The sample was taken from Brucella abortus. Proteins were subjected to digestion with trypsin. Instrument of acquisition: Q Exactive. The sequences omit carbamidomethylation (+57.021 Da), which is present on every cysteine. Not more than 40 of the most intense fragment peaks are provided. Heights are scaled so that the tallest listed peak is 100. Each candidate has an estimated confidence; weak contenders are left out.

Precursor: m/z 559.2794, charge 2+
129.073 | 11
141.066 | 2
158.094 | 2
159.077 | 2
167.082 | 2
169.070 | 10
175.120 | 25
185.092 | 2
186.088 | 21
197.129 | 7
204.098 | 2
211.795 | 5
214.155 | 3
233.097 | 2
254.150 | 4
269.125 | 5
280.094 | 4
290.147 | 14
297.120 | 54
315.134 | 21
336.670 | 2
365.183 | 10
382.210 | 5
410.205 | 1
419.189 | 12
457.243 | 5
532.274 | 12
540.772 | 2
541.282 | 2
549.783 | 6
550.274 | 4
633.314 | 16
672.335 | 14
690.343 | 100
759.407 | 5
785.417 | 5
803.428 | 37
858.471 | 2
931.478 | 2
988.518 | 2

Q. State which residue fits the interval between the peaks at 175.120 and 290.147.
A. The step is 115.027; aspartate (D) has residue mass 115.027 and matches it.

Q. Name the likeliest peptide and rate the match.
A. EGQIGTIEDR 0.99

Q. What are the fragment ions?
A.
175.12: y1
290.15: y2
419.19: y3
532.27: y4
690.34: y6
803.43: y7
931.48: y8
988.52: y9
315.13: b3
158.09: y1-NH3
672.34: y6-H2O
336.67: y6-H2O^2
785.42: y7-H2O
457.24: y8-H2O^2
297.12: b3-H2O
410.21: b4-H2O
159.08: a2
550.27: precursor-H2O^2
186.09: internal-GQ

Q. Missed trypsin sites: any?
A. None.

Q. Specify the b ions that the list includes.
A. b3.

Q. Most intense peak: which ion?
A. Peak m/z 690.343 -> y6: the last 6 residues (GTIEDR), charge 1+.